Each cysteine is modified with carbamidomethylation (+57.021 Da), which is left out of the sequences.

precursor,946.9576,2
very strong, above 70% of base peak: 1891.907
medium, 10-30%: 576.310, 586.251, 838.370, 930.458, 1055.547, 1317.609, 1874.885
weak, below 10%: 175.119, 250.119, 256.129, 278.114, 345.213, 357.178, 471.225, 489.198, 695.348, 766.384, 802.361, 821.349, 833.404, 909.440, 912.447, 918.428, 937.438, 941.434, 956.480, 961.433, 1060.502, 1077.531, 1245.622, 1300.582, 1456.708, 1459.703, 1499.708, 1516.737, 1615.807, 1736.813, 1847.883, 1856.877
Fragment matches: 175.12: y1 +R | 576.31: y6 | 956.48: y10 | 1055.55: y11 +V | 1459.70: y15 | 1516.74: y16 +G | 1615.81: y17 +V | 278.11: b2 +NY | 838.37: b8 | 937.44: b9 +V | 1317.61: b13 | 1499.71: y16-NH3 | 821.35: b8-NH3 | 1300.58: b13-NH3 | 250.12: a2 | 909.44: a9
Leading candidate: NYVGPGIDVPAPDVGTSGR and a sodium ion in place of a proton (+21.982 Da), position not fixed by the fragments
ID confidence: low

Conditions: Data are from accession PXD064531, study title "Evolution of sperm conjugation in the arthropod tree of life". The sample: organism: Cuerna striata; material: spermatostyles (pooled from several males); extract: SDS-PAGE gel slice, in-gel tryptic digest; fraction: gel slice 3. The proteins had been digested by trypsin. The instrument in this experiment was Orbitrap Fusion Lumos.